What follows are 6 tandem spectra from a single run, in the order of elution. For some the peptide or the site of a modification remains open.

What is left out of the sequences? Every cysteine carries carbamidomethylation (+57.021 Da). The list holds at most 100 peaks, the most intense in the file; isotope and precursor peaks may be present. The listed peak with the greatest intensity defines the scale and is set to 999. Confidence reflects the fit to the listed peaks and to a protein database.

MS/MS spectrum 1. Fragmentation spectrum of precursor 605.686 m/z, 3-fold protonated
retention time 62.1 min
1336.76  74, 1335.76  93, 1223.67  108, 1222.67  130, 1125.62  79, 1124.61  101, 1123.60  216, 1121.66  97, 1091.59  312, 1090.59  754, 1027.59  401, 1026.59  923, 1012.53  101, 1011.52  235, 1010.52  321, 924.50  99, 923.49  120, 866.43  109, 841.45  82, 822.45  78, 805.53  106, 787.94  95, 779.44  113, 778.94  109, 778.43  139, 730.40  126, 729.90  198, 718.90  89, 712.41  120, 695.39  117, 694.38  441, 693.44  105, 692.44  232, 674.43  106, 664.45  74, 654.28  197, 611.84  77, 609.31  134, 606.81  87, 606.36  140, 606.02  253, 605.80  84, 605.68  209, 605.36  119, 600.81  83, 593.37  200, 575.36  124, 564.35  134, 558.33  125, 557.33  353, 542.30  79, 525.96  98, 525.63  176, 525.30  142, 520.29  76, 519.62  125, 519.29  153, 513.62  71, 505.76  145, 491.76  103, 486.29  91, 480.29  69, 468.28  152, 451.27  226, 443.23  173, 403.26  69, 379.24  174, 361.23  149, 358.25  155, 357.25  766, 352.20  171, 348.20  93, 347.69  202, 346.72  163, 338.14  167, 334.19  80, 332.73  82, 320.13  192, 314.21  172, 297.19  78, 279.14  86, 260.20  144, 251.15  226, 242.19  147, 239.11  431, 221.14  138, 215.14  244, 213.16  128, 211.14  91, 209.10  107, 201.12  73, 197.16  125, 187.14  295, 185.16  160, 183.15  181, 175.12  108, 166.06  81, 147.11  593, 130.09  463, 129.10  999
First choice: none found
Precursor neutral mass: 1814.036 Da

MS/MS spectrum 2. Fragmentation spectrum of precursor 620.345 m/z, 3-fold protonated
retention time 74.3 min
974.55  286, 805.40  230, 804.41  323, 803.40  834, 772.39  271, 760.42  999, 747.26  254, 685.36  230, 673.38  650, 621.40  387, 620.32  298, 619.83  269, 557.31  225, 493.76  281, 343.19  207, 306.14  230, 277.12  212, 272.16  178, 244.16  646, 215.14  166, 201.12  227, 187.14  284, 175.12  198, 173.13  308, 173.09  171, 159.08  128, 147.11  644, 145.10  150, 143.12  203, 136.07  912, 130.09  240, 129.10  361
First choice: ATNK[Methyl]QQSITISGASTLPK
Confidence: 0.85
Other possibilities: none in contention
Formula: C79H139N23O28 | Intensity explained: 57% | Precursor neutral mass: 1858.013 Da
Peak assignments:
147.11	y1
244.16	y2
673.38	y7
760.42	y8
974.55	y10
173.09	b2
685.36	b6
343.19	b6^2+
772.39	b7
493.76	b9^2+
129.10	y1-H2O
130.09	y1-NH3
145.10	a2
159.08	internal AS
173.13	internal SI-CO
187.14	internal IT-CO
201.12	internal SI
215.14	internal IT

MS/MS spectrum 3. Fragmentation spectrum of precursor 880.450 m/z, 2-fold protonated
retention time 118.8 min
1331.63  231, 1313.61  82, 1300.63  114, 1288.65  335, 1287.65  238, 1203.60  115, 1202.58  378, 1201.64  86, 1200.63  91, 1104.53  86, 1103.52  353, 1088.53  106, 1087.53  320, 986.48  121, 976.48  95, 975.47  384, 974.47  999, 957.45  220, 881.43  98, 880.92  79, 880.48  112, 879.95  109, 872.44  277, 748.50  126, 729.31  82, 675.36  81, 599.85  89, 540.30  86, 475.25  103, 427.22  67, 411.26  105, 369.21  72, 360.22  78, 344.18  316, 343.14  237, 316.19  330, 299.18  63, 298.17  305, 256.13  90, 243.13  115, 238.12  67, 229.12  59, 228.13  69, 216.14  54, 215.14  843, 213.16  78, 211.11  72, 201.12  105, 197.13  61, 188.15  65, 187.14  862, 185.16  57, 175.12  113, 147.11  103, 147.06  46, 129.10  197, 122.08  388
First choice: TITLEVEPSDSIDNVK
Confidence: 0.75
Other possibilities: none in contention
Precursor neutral mass: 1758.885 Da
Peak assignments:
147.11	y1
360.22	y3
475.25	y4
675.36	y6
974.47	y9
1103.52	y10
1202.58	y11
1331.63	y12
215.14	b2
316.19	b3
129.10	y1-H2O
957.45	y9-NH3
1313.61	y12-H2O
197.13	b2-H2O
298.17	b3-H2O
411.26	b4-H2O
540.30	b5-H2O
187.14	a2
201.12	internal SI
211.11	internal EV-H2O
229.12	internal EV
243.13	internal LE
344.18	internal TLE
188.15	a2 13C
216.14	b2 13C
299.18	b3-H2O 13C
975.47	y9 13C
976.48	y9 13C2

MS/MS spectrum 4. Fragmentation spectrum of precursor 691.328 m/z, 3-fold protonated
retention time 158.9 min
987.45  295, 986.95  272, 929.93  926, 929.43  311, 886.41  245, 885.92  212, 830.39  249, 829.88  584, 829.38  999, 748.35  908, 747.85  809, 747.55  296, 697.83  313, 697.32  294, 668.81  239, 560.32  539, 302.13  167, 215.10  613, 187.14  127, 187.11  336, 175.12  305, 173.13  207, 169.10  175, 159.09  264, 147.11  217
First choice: VDSLYTGPLDDQWANSIR and a sodium ion in place of a proton (+21.982 Da), position not fixed by the fragments
Confidence: 0.90
Other possibilities: none in contention
Precursor neutral mass: 2070.962 Da
Peak assignments:
175.12	y1
560.32	y5
668.81	y11^2+
697.32	y12^2+
747.85	y13^2+
829.38	y14^2+
885.92	y15^2+
929.43	y16^2+
986.95	y17^2+
215.10	b2
302.13	b3
187.11	a2
159.09	imm W
697.83	y12^2+ 13C
748.35	y13^2+ 13C
829.88	y14^2+ 13C
830.39	y14^2+ 13C2
987.45	y17^2+ 13C

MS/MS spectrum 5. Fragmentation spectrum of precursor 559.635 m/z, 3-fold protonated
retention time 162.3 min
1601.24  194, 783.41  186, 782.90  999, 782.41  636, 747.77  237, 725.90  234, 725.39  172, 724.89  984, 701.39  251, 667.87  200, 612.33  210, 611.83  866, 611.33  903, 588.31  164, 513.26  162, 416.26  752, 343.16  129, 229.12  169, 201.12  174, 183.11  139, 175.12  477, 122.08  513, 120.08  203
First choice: none found
Precursor neutral mass: 1675.883 Da

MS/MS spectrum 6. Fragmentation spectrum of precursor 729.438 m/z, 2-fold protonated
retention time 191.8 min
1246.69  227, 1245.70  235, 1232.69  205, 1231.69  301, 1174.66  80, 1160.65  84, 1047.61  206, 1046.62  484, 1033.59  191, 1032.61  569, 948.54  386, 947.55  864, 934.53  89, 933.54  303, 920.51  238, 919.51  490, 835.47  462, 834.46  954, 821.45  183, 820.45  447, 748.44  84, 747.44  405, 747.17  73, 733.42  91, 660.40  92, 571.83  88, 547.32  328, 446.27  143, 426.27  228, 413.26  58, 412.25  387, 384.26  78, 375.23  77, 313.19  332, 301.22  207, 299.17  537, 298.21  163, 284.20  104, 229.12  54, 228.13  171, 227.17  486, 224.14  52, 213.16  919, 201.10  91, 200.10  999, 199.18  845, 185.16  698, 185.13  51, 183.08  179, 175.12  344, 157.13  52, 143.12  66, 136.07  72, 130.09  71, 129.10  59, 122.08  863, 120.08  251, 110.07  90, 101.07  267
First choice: LVAQVISSLTASLR
Confidence: 0.45
Other possibilities: LLAQVVSSITASLR (0.25); LIGQIVSSITASLR (0.15)
Precursor neutral mass: 1456.861 Da
Peak assignments (best match):
175.12	y1
375.23	y3
446.27	y4
547.32	y5
660.40	y6
747.44	y7
834.46	y8
947.55	y9
1046.62	y10
1174.66	y11
1245.70	y12
213.16	b2
284.20	b3
412.25	b4
185.16	a2
384.26	a4
200.10	internal AQ
228.13	internal QV
299.17	internal VAQ
101.07	imm Q
201.10	internal AQ 13C
413.26	b4 13C
748.44	y7 13C
835.47	y8 13C
948.54	y9 13C
1246.69	y12 13C

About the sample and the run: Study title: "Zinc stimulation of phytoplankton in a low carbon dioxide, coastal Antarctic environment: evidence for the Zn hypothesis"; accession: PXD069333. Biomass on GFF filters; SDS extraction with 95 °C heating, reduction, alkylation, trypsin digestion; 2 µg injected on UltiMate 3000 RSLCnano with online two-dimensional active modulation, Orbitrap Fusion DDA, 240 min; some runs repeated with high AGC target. Sample conditions: organism: marine phytoplankton community (marine metagenome); material: seawater particulate biomass on GFF filter; setting: coastal Antarctic surface ocean, shipboard incubation. Digestion protease: trypsin. MS used: Orbitrap Fusion.